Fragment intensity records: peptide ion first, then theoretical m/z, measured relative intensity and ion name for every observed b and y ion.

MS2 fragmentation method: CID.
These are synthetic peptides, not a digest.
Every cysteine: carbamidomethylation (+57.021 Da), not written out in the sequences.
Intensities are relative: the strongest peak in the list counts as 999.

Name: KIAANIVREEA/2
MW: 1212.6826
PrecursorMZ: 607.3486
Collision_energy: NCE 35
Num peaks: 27
219.098 5 y2
242.186 44 b2
302.158 6 y5++
306.197 2 b6++
313.223 28 b3
348.140 13 y3
355.732 3 b7++
358.701 2 y6++
384.261 52 b4
415.722 19 y7++
433.782 52 b8++
451.241 6 y8++
498.303 137 b5
504.241 210 y4
543.301 16 y10++
562.825 904 b10++
603.310 35 y5
611.388 6 b6
710.456 85 b7
716.394 138 y6
830.437 312 y7
866.557 56 b8
901.474 249 y8
972.511 999 y9
995.600 17 b9
1085.595 442 y10
1124.642 1 b10

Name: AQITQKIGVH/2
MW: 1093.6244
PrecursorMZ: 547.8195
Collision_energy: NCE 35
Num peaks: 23
156.077 111 y1
200.103 538 b2
255.145 36 y2
277.176 20 y5++
312.167 236 y3
313.187 220 b3
341.206 18 y6++
391.730 75 y7++
414.235 114 b4
420.751 7 b8++
425.251 245 y4
448.272 725 y8++
470.285 14 b9++
512.301 100 y9++
542.293 7 b5
553.346 93 y5
670.388 57 b6
681.404 249 y6
782.452 999 y7
783.472 506 b7
840.494 43 b8
895.536 619 y8
939.562 550 b9

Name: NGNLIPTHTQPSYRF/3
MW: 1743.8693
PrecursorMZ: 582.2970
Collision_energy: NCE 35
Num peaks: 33
166.086 10 y1
172.072 12 b2
243.129 5 y3++
286.115 53 b3
322.187 24 y2
335.171 52 y5++
399.199 188 b4
399.201 188 y6++
424.225 8 b8++
474.749 19 b9++
485.251 62 y3
512.283 175 b5
518.254 89 y8++
568.778 137 y9++
572.283 213 y4
587.304 3 b11++
609.336 55 b6
617.304 999 y10++
630.820 11 b12++
669.336 142 y5
673.846 904 y11++
710.383 14 b7
712.352 8 b13++
730.388 652 y12++
787.410 227 y13++
797.394 17 y6
815.920 48 y14++
847.442 6 b8
898.442 23 y7
948.490 3 b9
1035.501 4 y8
1076.548 6 b10
1233.601 2 y10

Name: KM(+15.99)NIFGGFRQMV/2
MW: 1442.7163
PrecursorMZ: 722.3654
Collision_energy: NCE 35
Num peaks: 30
249.127 17 y2
276.138 31 b2
354.181 13 b6++
369.192 14 y6++
377.185 39 y3
390.181 16 b3
397.703 20 y7++
456.226 50 b8++
471.237 20 y8++
503.265 79 b4
533.286 111 y4
534.276 102 b9++
584.800 83 y10++
598.306 131 b10++
650.333 254 b5
658.318 227 y11++
663.826 999 b11++
680.355 158 y5
707.354 242 b6
737.376 106 y6
764.376 64 b7
794.398 366 y7
911.444 100 b8
941.466 603 y8
1054.550 94 y9
1067.546 49 b9
1168.593 168 y10
1195.604 19 b10
1315.629 160 y11
1326.645 10 b11

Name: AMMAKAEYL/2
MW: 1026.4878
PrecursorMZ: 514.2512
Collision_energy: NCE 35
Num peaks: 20
203.085 259 b2
267.132 3 b5++
295.165 245 y2
312.174 5 y5++
334.125 95 b3
367.172 9 b7++
405.162 110 b4
413.212 310 y7++
424.208 38 y3
448.704 766 b8++
478.733 63 y8++
495.245 97 y4
533.257 41 b5
604.295 32 b6
623.340 135 y5
694.377 380 y6
733.337 310 b7
825.417 999 y7
896.400 481 b8
956.458 3 y8